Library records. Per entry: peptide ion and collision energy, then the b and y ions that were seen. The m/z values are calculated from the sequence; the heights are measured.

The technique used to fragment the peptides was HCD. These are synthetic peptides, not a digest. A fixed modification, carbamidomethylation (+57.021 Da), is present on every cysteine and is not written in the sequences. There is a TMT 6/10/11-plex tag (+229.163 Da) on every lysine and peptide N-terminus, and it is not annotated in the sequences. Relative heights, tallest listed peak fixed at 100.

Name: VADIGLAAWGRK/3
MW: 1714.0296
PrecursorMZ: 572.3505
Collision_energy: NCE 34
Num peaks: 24
295.203 2 y3^2+
329.239 17 b1
376.276 12 y1
388.242 3 y4^2+
400.276 6 b2
423.761 4 y5^2+
459.280 4 y6^2+
515.303 48 b3
515.822 2 y7^2+
544.332 7 y8^2+
589.398 4 y3
600.874 100 y9^2+
628.387 4 b4
658.388 9 y10^2+
670.388 5 b11^2+
685.408 22 b5
693.906 33 y11^2+
775.478 2 y4
798.492 8 b6
846.515 2 y5
869.529 7 b7
917.552 2 y6
940.567 8 b8
1087.657 2 y8

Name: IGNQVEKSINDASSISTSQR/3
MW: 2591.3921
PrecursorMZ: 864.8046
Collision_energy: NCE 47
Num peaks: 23
175.119 100 y1
303.178 18 y2
343.254 74 b1
390.210 19 y3
400.276 37 b2
491.257 13 y4
514.319 62 b3
578.289 24 y5
614.377 70 b7^2+
642.377 71 b4
657.893 15 b8^2+
691.373 10 y6
714.435 10 b9^2+
741.446 24 b5
771.456 6 b10^2+
778.405 11 y7
828.970 25 b11^2+
865.437 10 y8
870.488 25 b6
936.474 72 y9
1051.501 6 y10
1165.544 4 y11
1365.661 5 y13

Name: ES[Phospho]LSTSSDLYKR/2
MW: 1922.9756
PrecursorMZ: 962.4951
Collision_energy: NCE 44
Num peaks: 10
175.119 92 y1
359.213 100 b1
526.211 2 b2
532.377 11 y2
695.440 10 y3
808.524 64 y4
1010.583 4 y6
1097.615 7 y7
1198.663 4 y8
1285.695 8 y9

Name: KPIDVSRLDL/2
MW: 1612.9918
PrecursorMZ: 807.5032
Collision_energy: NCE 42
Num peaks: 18
132.102 2 y1
247.129 8 y2
360.213 2 y3
506.334 14 b5^2+
516.314 6 y4
549.850 14 b6^2+
587.428 100 b1
603.346 7 y5
627.900 22 b7^2+
702.414 96 y6
741.956 26 b9^2+
797.565 5 b3
817.441 7 y7
912.592 44 b4
930.525 2 y8
1011.660 3 b5
1027.578 40 y9
1098.692 6 b6

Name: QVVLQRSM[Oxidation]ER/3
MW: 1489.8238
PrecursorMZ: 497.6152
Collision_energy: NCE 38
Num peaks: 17
175.119 72 y1
304.162 12 y2
347.669 1 y5^2+
358.229 51 b1
411.698 1 y6^2+
451.197 2 y3
457.297 100 b2
477.308 22 b6^2+
517.774 2 y8^2+
520.824 7 b7^2+
538.229 8 y4
556.366 64 b3
567.308 3 y9^2+
594.342 4 b8^2+
658.863 6 b9^2+
669.450 17 b4
797.508 6 b5

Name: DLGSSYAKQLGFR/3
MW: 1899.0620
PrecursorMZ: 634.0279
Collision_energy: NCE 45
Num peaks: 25
175.119 68 y1
322.187 9 y2
345.197 100 b1
379.209 17 y3
458.281 16 b2
492.293 11 y4
515.303 18 b3
524.827 1 y7^2+
602.335 18 b4
606.359 1 y8^2+
620.352 8 y5
640.866 13 b8^2+
649.875 3 y9^2+
689.367 22 b5
704.895 8 b9^2+
721.901 4 y11^2+
761.438 2 b10^2+
778.443 5 y12^2+
852.430 9 b6
923.467 7 b7
977.609 2 y6
1048.646 2 y7
1211.710 1 y8
1385.774 1 y10
1442.795 1 y11

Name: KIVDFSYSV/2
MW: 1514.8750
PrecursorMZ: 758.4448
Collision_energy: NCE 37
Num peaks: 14
118.086 2 y1
205.118 13 y2
368.182 1 y3
457.807 100 b4^2+
531.342 29 b5^2+
574.858 56 b6^2+
587.428 8 b1
656.389 12 b7^2+
699.905 9 b8^2+
700.512 4 b2
799.581 3 b3
914.608 12 b4
1061.676 4 b5
1148.708 6 b6

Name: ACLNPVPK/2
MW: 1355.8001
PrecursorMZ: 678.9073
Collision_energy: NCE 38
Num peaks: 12
301.207 14 b1
376.276 6 y1
461.238 26 b2
473.328 100 y2
572.397 3 y3
574.322 12 b3
669.450 17 y4
688.365 42 b4
783.493 4 y5
785.418 10 b5
884.486 15 b6
1056.607 1 y7

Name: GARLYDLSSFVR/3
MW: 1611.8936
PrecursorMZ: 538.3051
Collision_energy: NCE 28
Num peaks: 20
120.081 5 imm F
175.119 30 y1
257.669 8 b3^2+
274.187 1 y2
314.211 1 b4^2+
395.742 2 b5^2+
421.256 2 y3
453.256 100 b6^2+
493.751 1 y8^2+
508.288 7 y4
509.798 5 b7^2+
553.314 5 b8^2+
595.320 15 y5
596.830 17 b9^2+
670.364 33 b10^2+
708.404 36 y6
719.898 26 b11^2+
823.431 6 y7
986.494 2 y8
1099.578 2 y9

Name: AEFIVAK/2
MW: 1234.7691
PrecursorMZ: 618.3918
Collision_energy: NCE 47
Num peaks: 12
301.207 43 b1
376.276 33 y1
430.250 100 b2
447.313 38 y2
546.381 26 y3
577.318 87 b3
659.465 8 y4
690.402 43 b4
789.471 12 b5
806.534 5 y5
860.508 3 b6
935.576 2 y6

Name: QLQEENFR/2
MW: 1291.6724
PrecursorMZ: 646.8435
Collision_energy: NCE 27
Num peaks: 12
175.119 61 y1
358.229 100 b1
436.230 62 y3
471.313 43 b2
565.273 54 y4
599.371 40 b3
728.414 70 b4
822.374 23 y6
857.457 80 b5
935.458 74 y7
971.500 43 b6
1118.568 27 b7

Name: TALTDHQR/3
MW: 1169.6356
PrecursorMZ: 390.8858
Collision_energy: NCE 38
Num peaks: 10
175.119 53 y1
220.622 18 y3^2+
303.178 31 y2
331.218 35 b1
402.255 100 b2
440.236 45 y3
515.339 27 b3
555.263 22 y4
656.311 18 y5
731.414 11 b5